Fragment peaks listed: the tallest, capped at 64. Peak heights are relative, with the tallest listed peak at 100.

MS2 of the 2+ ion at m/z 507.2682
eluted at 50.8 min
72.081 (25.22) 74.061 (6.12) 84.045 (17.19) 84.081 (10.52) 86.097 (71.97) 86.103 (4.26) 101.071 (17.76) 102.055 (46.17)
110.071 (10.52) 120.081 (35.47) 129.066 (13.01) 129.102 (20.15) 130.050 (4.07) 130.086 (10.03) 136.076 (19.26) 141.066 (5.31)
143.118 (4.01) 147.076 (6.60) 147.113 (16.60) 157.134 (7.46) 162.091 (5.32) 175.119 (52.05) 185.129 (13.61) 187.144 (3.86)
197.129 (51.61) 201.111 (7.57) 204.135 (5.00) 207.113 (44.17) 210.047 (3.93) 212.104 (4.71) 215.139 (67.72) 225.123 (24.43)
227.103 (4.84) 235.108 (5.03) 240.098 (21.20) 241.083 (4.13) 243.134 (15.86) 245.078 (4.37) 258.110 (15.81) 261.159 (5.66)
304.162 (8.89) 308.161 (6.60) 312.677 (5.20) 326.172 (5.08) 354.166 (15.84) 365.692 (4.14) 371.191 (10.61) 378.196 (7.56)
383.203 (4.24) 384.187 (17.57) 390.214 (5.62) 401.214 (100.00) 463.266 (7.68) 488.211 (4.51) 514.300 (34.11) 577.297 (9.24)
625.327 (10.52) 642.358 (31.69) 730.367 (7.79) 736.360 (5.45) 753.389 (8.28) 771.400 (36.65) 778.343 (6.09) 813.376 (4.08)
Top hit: ELEQLPER (99%)
Formula: C43H72N12O16; Calculated mass: 1012.5189 Da; Bond coverage: 6 of 7; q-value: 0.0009; Protein match: DUF389 domain membrane protein (CELE_K06A5.2, O44551); Protein positions: 49-56; Neutral mass: 1012.522 Da; Stretches of unproven order: E1-L2
Assigned peaks:
72.081 (25.22)[?] 74.061 (6.12)[?] 84.045 (17.19)[Imm-E-H2O] 84.081 (10.52)[?] 86.097 (71.97)[Imm-L/I] 86.103 (4.26)[?] 101.071 (17.76)[Imm-Q] 102.055 (46.17)[a1]
110.071 (10.52)[?] 120.081 (35.47)[?] 129.066 (13.01)[?] 129.102 (20.15)[?] 130.050 (4.07)[?] 130.086 (10.03)[?] 136.076 (19.26)[?] 141.066 (5.31)[?]
143.118 (4.01)[?] 147.076 (6.60)[?] 147.113 (16.60)[?] 157.134 (7.46)[?] 162.091 (5.32)[?] 175.119 (52.05)[y1] 185.129 (13.61)[?] 187.144 (3.86)[?]
197.129 (51.61)[?] 201.111 (7.57)[?] 204.135 (5.00)[?] 207.113 (44.17)[?] 210.047 (3.93)[?] 212.104 (4.71)[?] 215.139 (67.72)[a2] 225.123 (24.43)[b2-H2O]
227.103 (4.84)[internal PE] 235.108 (5.03)[?] 240.098 (21.20)[internal EQ-H2O] 241.083 (4.13)[?] 243.134 (15.86)[b2] 245.078 (4.37)[?] 258.110 (15.81)[internal EQ] 261.159 (5.66)[?]
304.162 (8.89)[y2] 308.161 (6.60)[?] 312.677 (5.20)[y5-H2O++] 326.172 (5.08)[?] 354.166 (15.84)[b3-H2O] 365.692 (4.14)[?] 371.191 (10.61)[internal LEQ] 378.196 (7.56)[?]
383.203 (4.24)[y3-H2O] 384.187 (17.57)[y3-NH3] 390.214 (5.62)[?] 401.214 (100.00)[y3] 463.266 (7.68)[?] 488.211 (4.51)[?] 514.300 (34.11)[y4] 577.297 (9.24)[?]
625.327 (10.52)[y5-NH3] 642.358 (31.69)[y5] 730.367 (7.79)[?] 736.360 (5.45)[?] 753.389 (8.28)[y6-H2O] 771.400 (36.65)[y6] 778.343 (6.09)[?] 813.376 (4.08)[?]

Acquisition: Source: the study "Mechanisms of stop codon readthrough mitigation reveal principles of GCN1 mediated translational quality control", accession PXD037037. Species in the dataset: Caenorhabditis elegans and Homo sapiens. The protease used was trypsin. Instrument: Q Exactive HF; fragmentation: HCD.